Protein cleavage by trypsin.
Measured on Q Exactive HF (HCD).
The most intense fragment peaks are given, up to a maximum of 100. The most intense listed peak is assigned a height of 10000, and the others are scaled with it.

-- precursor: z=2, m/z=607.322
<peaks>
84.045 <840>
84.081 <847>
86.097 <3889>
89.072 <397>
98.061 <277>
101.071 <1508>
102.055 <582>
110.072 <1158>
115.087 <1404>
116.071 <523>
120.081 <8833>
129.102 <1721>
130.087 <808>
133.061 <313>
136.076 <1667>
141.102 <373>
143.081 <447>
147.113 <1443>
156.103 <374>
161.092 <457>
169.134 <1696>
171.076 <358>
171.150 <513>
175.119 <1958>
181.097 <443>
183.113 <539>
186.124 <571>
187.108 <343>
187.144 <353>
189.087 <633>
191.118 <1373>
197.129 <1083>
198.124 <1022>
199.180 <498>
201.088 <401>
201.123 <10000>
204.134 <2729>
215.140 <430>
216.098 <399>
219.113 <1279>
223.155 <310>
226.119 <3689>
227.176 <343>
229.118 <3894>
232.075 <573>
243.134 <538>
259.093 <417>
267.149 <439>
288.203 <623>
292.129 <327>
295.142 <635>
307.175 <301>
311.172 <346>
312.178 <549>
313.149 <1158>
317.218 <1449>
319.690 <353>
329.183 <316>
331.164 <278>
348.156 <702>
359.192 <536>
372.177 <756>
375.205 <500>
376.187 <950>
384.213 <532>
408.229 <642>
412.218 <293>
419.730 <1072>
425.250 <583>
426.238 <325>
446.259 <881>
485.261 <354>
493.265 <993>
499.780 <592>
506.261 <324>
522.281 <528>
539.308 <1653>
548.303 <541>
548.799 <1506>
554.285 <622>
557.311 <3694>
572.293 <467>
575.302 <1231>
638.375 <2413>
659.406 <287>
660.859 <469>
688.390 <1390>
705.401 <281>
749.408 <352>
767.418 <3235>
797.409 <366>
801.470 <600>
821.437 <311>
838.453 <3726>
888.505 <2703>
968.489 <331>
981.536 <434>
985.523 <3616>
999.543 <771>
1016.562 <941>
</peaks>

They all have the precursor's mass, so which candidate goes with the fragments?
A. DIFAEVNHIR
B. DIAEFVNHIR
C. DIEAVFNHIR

Option A. For the b and y ions, the match counts are 13 for A, 8 for B and 6 for C.

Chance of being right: 99%
Peaks accounted for: y1 at 175.119, y2 at 288.203, y4 at 539.308, y5 at 638.375, y5++ at 319.690, y6 at 767.418, y6++ at 384.213, y7 at 838.453, y7++ at 419.730, y8 at 985.523, y8++ at 493.265, b2 at 229.118, b3 at 376.187, y4-NH3 at 522.281, y6-H2O at 749.408, y6-H2O++ at 375.205, y8-NH3 at 968.489, a2 at 201.123, int FA-CO at 191.118, int AE at 201.088, int FA at 219.113, int FAE at 348.156, immonium E-H2O at 84.045, immonium L/I at 86.097, immonium E at 102.055, immonium H at 110.072, immonium F at 120.081
Another precursor seems to contribute: VPQSIIEEIGK (2+), giving y1 at 147.113, b2 at 197.129, y2 at 204.134, y3 at 317.218, b4 at 412.218, y4 at 446.259, y5 at 575.302, y6 at 688.390, y7 at 801.470, y8 at 888.505, y9 at 1016.562